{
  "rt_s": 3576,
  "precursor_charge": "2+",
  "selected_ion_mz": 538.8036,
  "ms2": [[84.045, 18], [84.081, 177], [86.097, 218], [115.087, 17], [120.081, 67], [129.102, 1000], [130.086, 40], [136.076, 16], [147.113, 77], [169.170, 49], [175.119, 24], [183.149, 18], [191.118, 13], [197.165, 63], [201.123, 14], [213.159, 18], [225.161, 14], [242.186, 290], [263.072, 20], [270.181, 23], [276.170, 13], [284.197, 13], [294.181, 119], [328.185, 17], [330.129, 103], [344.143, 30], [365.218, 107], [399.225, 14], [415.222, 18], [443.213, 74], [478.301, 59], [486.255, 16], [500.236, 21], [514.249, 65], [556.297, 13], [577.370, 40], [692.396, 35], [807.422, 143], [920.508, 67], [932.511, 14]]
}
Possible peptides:
#1 [Carbamidomethyl]-VLDDVLAFK | 0.90
Mods: carbamidomethylation on the N-terminus
Calculated mass: 1075.5914 Da
Error: +1.2 ppm
Explained intensity: 88%
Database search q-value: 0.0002
Protein: Uncharacterized protein (PTTT1_LOCUS14919, A0A8J9T9T7)
Residues whose order the peaks leave open: none
Labelled peaks: 84.081: K-NH3 immonium, 86.097: L/I immonium, 120.081: F immonium, 129.102: a1, 130.086: y1-NH3, 147.113: y1, 213.159: internal-VL, 242.186: a2, 270.181: b2, 276.170: y2-H2O, 284.197: internal-VLA, 294.181: y2, 328.185: internal-DVL, 330.129: internal-DDV, 344.143: internal-LDD, 365.218: y3, 399.225: internal-DVLA, 443.213: internal-LDDV, 478.301: y4, 500.236: b4, 577.370: y5, 692.396: y6, 807.422: y7, 920.508: y8

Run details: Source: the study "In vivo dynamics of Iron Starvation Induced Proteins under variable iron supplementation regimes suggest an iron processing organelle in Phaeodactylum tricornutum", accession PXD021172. Organism(s): Phaeodactylum tricornutum. Conditions of this sample: material: cells. The proteins had been digested by trypsin. The instrument in this experiment was Q Exactive Plus.